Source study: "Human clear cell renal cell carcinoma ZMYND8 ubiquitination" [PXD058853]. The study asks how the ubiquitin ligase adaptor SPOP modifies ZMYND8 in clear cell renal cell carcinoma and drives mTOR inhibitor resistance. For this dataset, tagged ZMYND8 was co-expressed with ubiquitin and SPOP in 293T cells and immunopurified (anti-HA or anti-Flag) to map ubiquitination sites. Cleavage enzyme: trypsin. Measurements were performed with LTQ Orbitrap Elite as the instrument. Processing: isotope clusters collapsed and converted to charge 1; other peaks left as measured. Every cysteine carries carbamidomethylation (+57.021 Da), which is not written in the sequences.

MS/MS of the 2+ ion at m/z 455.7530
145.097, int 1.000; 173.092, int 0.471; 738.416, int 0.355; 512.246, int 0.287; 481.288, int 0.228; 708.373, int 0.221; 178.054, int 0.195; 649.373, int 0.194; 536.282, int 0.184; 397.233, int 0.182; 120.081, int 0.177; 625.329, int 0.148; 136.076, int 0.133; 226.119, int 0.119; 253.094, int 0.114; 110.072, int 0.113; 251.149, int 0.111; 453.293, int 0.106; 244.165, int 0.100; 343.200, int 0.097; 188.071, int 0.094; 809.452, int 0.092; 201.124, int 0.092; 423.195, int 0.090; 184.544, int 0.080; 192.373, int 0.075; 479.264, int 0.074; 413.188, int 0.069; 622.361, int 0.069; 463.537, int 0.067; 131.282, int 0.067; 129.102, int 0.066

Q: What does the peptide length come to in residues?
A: Residue count: 9.

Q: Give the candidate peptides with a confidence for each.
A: TALIHDGLA
How sure: very strong, 99%

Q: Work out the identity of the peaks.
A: 110.072: immonium H, 145.097: a2, 173.092: b2, 251.149: internal-IH, 253.094: internal-HD, 479.264: internal-LIHD, 512.246: y5, 625.329: y6, 708.373: b7, 738.416: y7, 809.452: y8

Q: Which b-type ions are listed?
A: b2 and b7.

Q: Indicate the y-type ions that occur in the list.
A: y5, y6, y7 and y8.

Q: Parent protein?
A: Small ribosomal subunit protein eS12 (RPS12, P25398), residues 24 to 32.

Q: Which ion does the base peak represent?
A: That peak, m/z 145.097, is a2: the first 2 residues (TA), charge 1+, minus CO.